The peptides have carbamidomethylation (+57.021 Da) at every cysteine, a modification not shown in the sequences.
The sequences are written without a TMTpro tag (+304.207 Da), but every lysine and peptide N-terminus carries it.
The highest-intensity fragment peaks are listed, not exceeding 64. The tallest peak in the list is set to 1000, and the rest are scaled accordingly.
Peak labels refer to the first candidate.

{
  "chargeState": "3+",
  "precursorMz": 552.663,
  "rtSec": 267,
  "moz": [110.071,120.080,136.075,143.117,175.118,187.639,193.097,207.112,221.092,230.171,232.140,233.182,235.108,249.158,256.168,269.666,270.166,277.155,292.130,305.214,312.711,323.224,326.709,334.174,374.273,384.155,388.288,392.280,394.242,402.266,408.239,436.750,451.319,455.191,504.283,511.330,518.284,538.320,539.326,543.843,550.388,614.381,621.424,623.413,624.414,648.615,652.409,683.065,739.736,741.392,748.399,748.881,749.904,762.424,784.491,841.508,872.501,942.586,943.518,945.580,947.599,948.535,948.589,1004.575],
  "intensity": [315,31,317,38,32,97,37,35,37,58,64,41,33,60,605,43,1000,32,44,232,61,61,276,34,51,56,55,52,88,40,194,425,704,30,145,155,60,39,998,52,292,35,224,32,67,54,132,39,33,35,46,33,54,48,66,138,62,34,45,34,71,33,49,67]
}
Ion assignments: 451.319 (y_1), 550.388 (y_2), 621.424 (y_3), 784.491 (y_4), 841.508 (y_5), 1004.575 (y_6), 402.266 (b_1), 539.326 (b_2), 270.166 (b_2^2), 652.409 (b_3), 326.709 (b_3^2), 408.239 (b_4^2), 872.501 (b_5), 436.750 (b_5^2), 518.284 (b_6^2), 374.273 (a_1), 511.330 (a_2), 624.414 (a_3), 193.097 (int(YG-CO)), 207.112 (int(YA-CO)), 221.092 (int(YG)), 235.108 (int(YA)), 249.158 (int(IY-CO)), 277.155 (int(IY)), 292.130 (int(GYA)), 334.174 (int(IYG)), 384.155 (int(YGY)), 455.191 (int(YGYA)), 110.071 (imm. H), 136.075 (imm. Y), 305.214 (cleaved tag)
Suggested sequence: PHIYGYAVK [0.99]
Mods: only the fixed ones
Formula: C67[13C]14H124N14[15N]4O18
Cleavages seen: 8 of 8
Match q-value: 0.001
From protein: Thiol S-methyltransferase TMT1A (TMT1A, Q9H8H3)
Protein's organism: Homo sapiens
Precursor neutral mass: 1654.967 Da
Order taken from the database: none

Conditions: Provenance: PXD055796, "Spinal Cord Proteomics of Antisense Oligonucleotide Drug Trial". Organism: Homo sapiens. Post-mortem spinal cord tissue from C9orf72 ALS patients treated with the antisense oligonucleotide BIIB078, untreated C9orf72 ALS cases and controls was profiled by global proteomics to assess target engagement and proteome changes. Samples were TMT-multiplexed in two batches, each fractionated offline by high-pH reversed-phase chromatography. Sample conditions: run type: fraction series; material: spinal cord tissue; extract: high-pH reversed-phase peptide fraction; fraction: 24. Digestion: trypsin. These are HCD spectra acquired on Orbitrap Astral.